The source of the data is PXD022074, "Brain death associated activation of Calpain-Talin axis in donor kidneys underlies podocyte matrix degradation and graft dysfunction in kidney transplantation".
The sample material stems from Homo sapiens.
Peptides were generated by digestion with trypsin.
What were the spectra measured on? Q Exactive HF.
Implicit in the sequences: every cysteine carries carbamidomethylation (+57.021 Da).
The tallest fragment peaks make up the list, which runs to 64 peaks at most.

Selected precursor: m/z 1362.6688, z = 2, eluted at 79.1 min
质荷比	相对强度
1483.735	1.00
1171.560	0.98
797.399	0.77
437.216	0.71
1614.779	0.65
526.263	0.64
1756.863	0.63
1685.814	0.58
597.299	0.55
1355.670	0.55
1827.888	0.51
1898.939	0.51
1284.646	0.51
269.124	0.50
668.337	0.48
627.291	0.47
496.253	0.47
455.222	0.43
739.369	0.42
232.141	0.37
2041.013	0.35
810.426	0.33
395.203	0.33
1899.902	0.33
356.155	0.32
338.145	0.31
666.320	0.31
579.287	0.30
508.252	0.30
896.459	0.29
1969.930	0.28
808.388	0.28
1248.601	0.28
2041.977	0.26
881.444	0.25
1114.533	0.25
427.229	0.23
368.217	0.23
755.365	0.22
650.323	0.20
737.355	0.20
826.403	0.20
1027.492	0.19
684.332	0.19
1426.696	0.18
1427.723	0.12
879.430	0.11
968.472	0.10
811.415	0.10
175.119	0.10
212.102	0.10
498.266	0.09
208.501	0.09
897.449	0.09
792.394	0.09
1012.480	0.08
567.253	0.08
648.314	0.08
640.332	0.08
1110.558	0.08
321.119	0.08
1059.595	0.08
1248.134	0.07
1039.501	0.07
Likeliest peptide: SAAPGGGSVAAAAAAMGAALGSMVGLMTYGR
How sure: 0.99
Modified residues: none | Elemental formula: C114H190N34O37S3 | Theoretical neutral mass: 2723.3193 Da | Error: +1.4 ppm | Explained intensity: 67% | Cleavages seen: 22 of 30 | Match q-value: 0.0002 | Protein: Formimidoyltransferase-cyclodeaminase (FTCD, O95954) | Protein positions: 351-381 | Precursor neutral mass: 2723.323 Da | Order not shown by the fragments: S1-A3, P4-V9, G25-L26
Ions assigned:
175.119: y1
212.102: b3-H2O
232.141: y2
269.124: int. PGGG
356.155: int. PGGGS
395.203: y3
455.222: int. PGGGSV
496.253: y4
567.253: b8-H2O
627.291: y5
666.320: b9-H2O
684.332: b9
737.355: b10-H2O
755.365: b10
797.399: y7
808.388: b11-H2O
826.403: b11
879.430: b12-H2O
896.459: y8
897.449: b12
968.472: b13
1012.480: y22-NH3++
1027.492: y9
1039.501: b14
1110.558: b15
1114.533: y10
1171.560: y11
1248.134: y28++
1284.646: y12
1355.670: y13
1426.696: y14
1483.735: y15
1614.779: y16
1685.814: y17
1756.863: y18
1827.888: y19
1898.939: y20
1969.930: y21
2041.013: y22